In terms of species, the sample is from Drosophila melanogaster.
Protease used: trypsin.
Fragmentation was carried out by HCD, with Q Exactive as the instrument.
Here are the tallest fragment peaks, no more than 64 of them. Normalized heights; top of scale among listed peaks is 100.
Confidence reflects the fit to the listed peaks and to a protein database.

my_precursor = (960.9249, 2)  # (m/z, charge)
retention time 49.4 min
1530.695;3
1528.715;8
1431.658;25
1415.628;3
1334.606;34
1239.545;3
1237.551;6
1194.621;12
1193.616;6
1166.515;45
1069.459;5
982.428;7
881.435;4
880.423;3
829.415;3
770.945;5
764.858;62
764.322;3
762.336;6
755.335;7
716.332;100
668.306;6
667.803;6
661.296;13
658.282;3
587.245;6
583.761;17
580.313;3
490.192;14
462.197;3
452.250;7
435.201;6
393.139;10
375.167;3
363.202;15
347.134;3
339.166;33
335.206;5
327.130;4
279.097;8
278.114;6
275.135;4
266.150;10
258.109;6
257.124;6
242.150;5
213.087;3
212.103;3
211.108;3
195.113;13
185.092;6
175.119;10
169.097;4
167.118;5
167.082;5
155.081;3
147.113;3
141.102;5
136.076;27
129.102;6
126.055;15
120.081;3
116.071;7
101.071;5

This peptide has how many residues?
Length: 18 residues.

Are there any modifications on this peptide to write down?
No, none to report.

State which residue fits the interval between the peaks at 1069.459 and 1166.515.
Gap of 97.056 observed, consistent with residue mass 97.053 for proline (P).

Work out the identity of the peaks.
- imm(Y), 136.076
- int. PA-CO, 141.102
- int. PS-H2O, 167.082
- int. PP-CO, 167.118
- int. PA, 169.097
- y1, 175.119
- int. PS, 185.092
- int. PP, 195.113
- int. DP, 213.087
- int. PPA, 266.150
- b3, 278.114
- int. YD, 279.097
- int. PPPA, 363.202
- b4, 393.139
- y3, 435.201
- a5, 462.197
- b5, 490.192
- y10++, 583.761
- b6, 587.245
- y5, 661.296
- y12++, 667.803
- y12++ iso1, 668.306
- y13++, 716.332
- b8, 755.335
- y14++, 764.858
- y8, 982.428
- y9, 1069.459
- y10, 1166.515
- y11, 1237.551
- y12, 1334.606
- y13, 1431.658
- y14, 1528.715

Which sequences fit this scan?
GGYDPPPAPSGYTPEMER
Confidence in the match: high

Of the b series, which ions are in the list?
b3, b4, b5, b6 and b8.

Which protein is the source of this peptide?
Chromodomain-helicase-DNA-binding protein 1 (Chd1, Q7KU24), residues 1759 to 1776.